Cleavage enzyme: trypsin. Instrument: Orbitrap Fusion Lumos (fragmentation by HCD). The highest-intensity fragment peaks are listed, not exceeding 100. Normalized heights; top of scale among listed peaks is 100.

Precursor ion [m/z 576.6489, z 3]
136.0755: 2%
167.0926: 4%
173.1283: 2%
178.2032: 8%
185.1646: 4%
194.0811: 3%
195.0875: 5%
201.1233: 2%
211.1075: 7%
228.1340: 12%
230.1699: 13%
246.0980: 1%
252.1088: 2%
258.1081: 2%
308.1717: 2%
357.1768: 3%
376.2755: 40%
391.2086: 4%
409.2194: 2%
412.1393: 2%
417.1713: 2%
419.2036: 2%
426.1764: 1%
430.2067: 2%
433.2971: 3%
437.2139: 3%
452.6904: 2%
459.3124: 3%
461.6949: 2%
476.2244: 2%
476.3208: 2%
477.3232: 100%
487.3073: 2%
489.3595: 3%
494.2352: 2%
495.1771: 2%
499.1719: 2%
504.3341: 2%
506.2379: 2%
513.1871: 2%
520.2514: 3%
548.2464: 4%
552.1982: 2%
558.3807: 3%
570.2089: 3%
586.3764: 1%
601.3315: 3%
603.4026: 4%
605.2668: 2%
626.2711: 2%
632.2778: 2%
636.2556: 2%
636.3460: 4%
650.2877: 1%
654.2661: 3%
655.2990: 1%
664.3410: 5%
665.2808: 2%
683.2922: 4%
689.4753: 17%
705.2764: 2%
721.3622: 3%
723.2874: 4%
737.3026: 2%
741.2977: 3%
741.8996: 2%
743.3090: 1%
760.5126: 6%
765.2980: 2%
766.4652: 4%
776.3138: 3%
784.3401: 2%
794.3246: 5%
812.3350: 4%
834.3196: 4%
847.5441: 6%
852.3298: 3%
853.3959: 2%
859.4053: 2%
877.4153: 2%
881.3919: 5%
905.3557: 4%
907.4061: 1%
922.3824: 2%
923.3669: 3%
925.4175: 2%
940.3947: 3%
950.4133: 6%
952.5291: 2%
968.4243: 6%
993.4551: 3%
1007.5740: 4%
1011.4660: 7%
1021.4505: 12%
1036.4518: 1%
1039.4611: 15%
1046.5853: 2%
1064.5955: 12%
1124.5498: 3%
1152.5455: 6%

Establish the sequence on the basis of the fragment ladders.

Charge 3+ and m/z 576.6489 put the neutral mass of the precursor at 1726.925 Da.

Reading the y ions from the C-terminus, with water plus a proton (19.018) as the start:
y1 376.2755: +357.2577 = K(+229.16)
y2 477.3232: +101.0477 = T
y4 689.4753: +212.1521 = a gap consistent with L/I + V
y5 760.5126: +71.0373 = A
y6 847.5441: +87.0315 = S
y7 1007.5740: +160.0299 = C(+57.02)
y8 1064.5955: +57.0215 = G
How far from the last y ion to MH+? 663.34 = residues left unassigned

b series, read from the N-terminus, starting from a proton (1.007):
b2 228.1340: +227.1267 = a gap consistent with A + R, or L/I + N, or Q + V
b3 357.1768: +129.0428 = E
b ion 664.3410: +307.1642 = residues left unassigned
b ion 721.3622: +57.0212 = G
b ion 881.3919: +160.0297 = C(+57.02)
b ion 968.4243: +87.0324 = S
b ion 1039.4611: +71.0368 = A
b ion 1152.5455: +113.0844 = L/I
Subtracting water and the last b ion from MH+: 557.38 = residues left unassigned

From b 1152.5455, y 477.3232 and the neutral mass: 99.07 = V

From these steps alone: [227.1267 Da]E[307.1642 Da]GC[Carbamidomethyl]SALVTK[TMT6plex]. I and L are not distinguished.

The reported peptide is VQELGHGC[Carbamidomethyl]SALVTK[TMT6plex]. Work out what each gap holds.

VQ weighs 227.127, for the gap of 227.1267.
LGH weighs 307.164, for the gap of 307.1642.
Its calculated mass is 1726.924 Da, and the precursor gives 1726.925.

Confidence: 0.99
Peaks accounted for:
internal GH-CO: 167.09
internal VT-CO: 173.13
internal GH: 195.09
internal VT: 201.12
b2-NH3: 211.11
b2: 228.13
cleaved tag: 230.17
internal GHG: 252.11
internal QE: 258.11
internal LGH: 308.17
b3: 357.18
y1: 376.28
internal GHGC[Carbamidomethyl]: 412.14
internal ELGH: 437.21
y2-H2O: 459.31
y2: 477.32
y3-H2O: 558.38
y9^2: 601.33
a6: 636.35
b6: 664.34
y4: 689.48
b7: 721.36
y12-H2O^2: 741.90
y5: 760.51
y6: 847.54
a8: 853.40
b8: 881.39
b9-H2O: 950.41
b9: 968.42
y7: 1007.57
a10: 1011.47
b10-H2O: 1021.45
b10: 1039.46
y8-H2O: 1046.59
y8: 1064.60
a11: 1124.55
b11: 1152.55